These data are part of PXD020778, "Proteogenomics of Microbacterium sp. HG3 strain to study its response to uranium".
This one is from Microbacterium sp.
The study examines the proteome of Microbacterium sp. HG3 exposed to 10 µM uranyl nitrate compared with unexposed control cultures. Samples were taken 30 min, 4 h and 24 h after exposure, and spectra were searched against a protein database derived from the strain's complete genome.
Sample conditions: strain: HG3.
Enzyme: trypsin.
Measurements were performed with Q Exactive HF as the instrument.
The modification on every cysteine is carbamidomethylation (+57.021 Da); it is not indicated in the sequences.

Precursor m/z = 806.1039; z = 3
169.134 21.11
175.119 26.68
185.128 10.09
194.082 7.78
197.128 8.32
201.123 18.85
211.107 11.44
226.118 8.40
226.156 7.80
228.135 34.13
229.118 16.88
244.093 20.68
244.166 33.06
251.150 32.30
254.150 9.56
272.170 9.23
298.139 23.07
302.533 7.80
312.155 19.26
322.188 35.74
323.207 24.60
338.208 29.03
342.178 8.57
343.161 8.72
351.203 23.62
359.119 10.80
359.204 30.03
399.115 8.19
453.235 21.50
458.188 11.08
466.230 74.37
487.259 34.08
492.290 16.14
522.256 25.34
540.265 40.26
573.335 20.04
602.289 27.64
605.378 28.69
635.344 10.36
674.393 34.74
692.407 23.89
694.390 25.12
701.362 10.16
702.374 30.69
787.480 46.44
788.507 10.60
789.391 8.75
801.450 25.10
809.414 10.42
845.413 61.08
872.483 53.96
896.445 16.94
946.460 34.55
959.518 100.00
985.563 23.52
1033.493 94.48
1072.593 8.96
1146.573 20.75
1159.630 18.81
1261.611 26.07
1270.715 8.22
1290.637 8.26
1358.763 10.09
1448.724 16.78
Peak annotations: 175.119 y1+; 359.204 y3+; 487.259 y4+; 602.289 y5+; 701.362 y6+; 845.413 y8+; 946.460 y9+; 1033.493 y10+; 1146.573 y11+; 1261.611 y12+; 251.150 b2+; 322.188 b3+; 492.290 b5+; 605.378 b6+; 692.407 b7+; 1270.715 b13+; 342.178 y3-NH3+; 674.393 b7-H2O+; 787.480 b8-H2O+; 254.150 internal-GPV; 312.155 internal-PVD; 343.161 internal-VDQ; 351.203 internal-PGPV; 466.230 internal-PGPVD
Interpretation: IHAIGISLPGPVDISTGSVDQPSR - 0.90
Chemical formula: C105H174N30O35; Precursor mass error: +5.8 ppm; Backbone bonds with an ion: 15 of 23; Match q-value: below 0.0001